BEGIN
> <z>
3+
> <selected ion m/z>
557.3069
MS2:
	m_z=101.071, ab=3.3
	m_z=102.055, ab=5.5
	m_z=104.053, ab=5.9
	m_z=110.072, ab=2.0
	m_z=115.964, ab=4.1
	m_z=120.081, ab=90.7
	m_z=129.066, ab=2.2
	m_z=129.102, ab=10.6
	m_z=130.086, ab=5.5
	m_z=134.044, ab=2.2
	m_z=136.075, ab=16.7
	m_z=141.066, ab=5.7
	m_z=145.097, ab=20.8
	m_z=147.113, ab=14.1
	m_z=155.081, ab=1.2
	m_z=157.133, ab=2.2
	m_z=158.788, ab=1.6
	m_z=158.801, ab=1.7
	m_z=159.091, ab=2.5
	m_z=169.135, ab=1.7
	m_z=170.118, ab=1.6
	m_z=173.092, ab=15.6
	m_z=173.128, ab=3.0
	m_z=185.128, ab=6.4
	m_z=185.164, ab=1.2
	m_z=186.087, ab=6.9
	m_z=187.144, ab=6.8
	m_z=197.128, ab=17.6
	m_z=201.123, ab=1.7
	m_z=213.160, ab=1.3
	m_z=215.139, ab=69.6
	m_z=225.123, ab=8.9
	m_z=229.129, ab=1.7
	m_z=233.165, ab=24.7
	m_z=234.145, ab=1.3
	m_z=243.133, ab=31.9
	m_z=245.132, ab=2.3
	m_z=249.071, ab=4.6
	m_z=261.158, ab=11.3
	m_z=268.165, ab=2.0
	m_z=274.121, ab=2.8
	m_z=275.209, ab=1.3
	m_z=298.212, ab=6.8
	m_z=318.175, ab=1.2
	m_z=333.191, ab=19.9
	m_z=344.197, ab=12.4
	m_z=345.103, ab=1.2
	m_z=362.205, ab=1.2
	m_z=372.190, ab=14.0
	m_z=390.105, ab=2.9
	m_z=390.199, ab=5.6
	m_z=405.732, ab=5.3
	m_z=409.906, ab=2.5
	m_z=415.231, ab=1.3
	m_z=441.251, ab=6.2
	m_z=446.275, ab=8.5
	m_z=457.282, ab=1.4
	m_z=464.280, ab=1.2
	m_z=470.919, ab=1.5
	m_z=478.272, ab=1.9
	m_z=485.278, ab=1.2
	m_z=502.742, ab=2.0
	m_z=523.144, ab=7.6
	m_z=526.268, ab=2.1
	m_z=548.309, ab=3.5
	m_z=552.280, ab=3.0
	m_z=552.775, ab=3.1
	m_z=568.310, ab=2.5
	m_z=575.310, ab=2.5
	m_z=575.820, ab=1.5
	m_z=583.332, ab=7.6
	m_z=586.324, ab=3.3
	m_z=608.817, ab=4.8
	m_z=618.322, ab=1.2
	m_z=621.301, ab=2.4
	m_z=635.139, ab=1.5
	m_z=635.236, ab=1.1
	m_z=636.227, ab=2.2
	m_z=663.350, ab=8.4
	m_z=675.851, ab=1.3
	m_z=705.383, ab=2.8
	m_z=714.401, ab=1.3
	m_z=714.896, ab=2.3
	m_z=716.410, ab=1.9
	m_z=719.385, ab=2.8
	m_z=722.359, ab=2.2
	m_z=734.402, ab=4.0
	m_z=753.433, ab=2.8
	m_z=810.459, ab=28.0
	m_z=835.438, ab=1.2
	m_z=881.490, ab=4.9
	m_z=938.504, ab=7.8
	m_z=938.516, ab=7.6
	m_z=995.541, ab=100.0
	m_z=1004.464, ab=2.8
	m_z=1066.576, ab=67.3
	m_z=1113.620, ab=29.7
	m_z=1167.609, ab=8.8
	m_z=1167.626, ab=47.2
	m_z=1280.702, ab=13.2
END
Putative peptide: ELFLTAGGAGGLHLWK (99%)
Mods: none | Error: +0.1 ppm | Cleavages seen: 13 of 15 | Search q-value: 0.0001 | Protein's organism: Homo sapiens | Neutral mass: 1668.899 Da | Residues the ladder does not order: E1-L2, G11-L12
Peak assignments: y1 (147.113), y2 (333.191), y3 (446.275), y4 (583.332), y6 (753.433), y7 (810.459), y7++ (405.732), y8 (881.490), y8++ (441.251), y9 (938.516), y10 (995.541), y11 (1066.576), y12 (1167.626), y13 (1280.702), y14++ (714.401), b2 (243.133), b3 (390.199), y1-H2O (129.102), y1-NH3 (130.086), y12-H2O++ (575.310), y14-H2O++ (705.383), b2-H2O (225.123), b3-H2O (372.190), b4-H2O (485.278), b5-H2O (586.324), a1 (102.055), a2 (215.139), a3 (362.205), int. AG-CO (101.071), int. AG (129.066), int. TA-CO (145.097), int. TA-H2O (155.081), int. TA (173.092), int. AGG (186.087), int. LF-CO (233.165), int. LF (261.158), Imm-H (110.072), Imm-F (120.081), Imm-W (159.091)

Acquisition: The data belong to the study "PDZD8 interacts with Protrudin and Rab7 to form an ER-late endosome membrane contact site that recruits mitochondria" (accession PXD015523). Species: Homo sapiens. Proteins were proteolysed with trypsin. Source instrument: Q Exactive Plus. These are deconvoluted peaks, so an ion of higher charge, the precursor included, can appear at its 1+ m/z.